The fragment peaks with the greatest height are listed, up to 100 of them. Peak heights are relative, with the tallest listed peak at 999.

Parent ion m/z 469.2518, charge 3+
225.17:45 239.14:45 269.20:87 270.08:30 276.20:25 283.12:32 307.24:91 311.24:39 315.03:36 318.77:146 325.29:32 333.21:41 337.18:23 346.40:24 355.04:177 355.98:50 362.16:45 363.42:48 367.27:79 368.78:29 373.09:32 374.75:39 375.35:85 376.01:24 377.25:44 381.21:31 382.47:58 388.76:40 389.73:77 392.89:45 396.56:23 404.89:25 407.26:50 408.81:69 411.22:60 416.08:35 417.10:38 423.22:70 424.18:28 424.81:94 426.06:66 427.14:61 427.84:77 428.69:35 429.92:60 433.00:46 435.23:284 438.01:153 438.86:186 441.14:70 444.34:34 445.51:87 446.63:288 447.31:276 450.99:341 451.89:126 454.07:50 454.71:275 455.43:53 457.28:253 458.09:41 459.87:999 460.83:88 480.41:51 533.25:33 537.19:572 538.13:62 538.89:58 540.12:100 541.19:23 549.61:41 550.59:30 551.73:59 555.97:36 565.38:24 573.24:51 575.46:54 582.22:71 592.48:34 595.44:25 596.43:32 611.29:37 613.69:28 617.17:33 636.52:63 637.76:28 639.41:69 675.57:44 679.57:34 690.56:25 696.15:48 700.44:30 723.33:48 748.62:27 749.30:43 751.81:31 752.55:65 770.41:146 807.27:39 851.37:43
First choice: EISEVVLVGGM[+15.9949]TR
Reliability: confident
Modifications: oxidation on M11 | Formula: C59H104N16O21S | Mass error: +3.8 ppm | Measured neutral mass: 1404.734 Da
Peak assignments:
y5+ 537.19
b8++ 435.23
b9-H2O++ 454.71
b7+ 770.41
y6++ 318.77
y8++ 424.81
y5++ 269.20
y7++ 375.35
y3+ 423.22
y5+ isotope 538.13
y7+ 749.30
y3+ isotope 424.18
y2+ 276.20

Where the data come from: organism=Trypanosoma brucei. Proteins were proteolysed with trypsin. Instrument and fragmentation method: LTQ Orbitrap, CID. Low-resolution MS/MS; allow 0.5 m/z on fragment masses.